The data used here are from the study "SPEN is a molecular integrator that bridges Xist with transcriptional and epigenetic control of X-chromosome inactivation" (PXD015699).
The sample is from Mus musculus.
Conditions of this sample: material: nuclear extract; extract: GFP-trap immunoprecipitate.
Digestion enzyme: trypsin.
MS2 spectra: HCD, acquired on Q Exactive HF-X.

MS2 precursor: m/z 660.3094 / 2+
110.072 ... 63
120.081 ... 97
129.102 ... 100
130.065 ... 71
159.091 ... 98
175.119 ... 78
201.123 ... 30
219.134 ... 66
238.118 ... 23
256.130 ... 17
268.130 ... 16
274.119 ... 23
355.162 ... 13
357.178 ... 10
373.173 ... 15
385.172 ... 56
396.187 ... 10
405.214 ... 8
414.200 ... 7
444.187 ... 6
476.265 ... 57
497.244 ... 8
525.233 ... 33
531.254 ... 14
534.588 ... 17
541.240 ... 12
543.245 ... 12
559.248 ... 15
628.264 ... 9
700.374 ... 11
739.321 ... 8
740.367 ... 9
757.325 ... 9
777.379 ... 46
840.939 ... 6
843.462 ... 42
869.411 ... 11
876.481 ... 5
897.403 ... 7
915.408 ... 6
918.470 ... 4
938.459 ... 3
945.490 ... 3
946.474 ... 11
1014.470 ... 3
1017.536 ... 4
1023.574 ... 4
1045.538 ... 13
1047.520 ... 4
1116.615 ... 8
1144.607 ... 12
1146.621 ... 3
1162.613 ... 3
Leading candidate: GTPSAEPSTSWSL [0.90]
Elemental formula: C57H86N14O22
Monoisotopic mass: 1318.6041 Da
Matched intensity: 38%
From protein: AT-rich interactive domain-containing protein 3B (Arid3b, Q9Z1N7)
Observed mass: 1318.604 Da
Assignments:
mz,ion
159.091,imm W
219.134,y2
385.172,internal PSAE
777.379,y7
525.233,b6-H2O
201.123,y2-H2O
238.118,b3-H2O
256.130,b3
559.248,internal PSTSW
373.173,internal PSTS
543.245,b6
396.187,b5-H2O
357.178,internal TPSA
405.214,y3
414.200,b5
897.403,b10-H2O
915.408,b10